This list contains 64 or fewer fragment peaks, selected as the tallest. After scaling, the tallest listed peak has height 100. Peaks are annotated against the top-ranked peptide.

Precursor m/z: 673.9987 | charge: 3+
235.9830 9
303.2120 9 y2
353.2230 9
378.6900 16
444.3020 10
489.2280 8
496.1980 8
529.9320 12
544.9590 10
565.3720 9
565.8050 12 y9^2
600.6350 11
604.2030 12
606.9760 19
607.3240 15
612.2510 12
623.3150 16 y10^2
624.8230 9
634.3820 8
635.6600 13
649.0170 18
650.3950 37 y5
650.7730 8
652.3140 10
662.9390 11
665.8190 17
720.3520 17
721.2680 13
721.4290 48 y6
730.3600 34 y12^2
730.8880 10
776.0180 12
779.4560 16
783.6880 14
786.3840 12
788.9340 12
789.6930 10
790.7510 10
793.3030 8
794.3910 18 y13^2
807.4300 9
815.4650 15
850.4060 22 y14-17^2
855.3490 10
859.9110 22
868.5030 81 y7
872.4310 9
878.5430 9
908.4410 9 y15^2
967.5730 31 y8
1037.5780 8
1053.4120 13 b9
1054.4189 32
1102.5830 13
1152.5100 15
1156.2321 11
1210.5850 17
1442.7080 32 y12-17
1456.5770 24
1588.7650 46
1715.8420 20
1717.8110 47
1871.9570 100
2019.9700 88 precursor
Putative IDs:
  FGVEQDVDM[+31.9898]VFASFIRK (fairly high, 90%)
Modified residues: dioxidation on M9
Molecular formula: C91H138N22O28S
Intensity explained: 36%
Backbone bonds with an ion: 10 of 16
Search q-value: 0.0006
Protein match: Pyruvate kinase PKM (PKM, P14618)
Species: Homo sapiens
Neutral mass: 2018.974 Da

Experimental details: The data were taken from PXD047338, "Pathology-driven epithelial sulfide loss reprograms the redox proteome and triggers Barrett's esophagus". Organism(s): Homo sapiens. Sample details: material: esophageal biopsy. Enzyme: trypsin. Recorded on timsTOF Pro 2.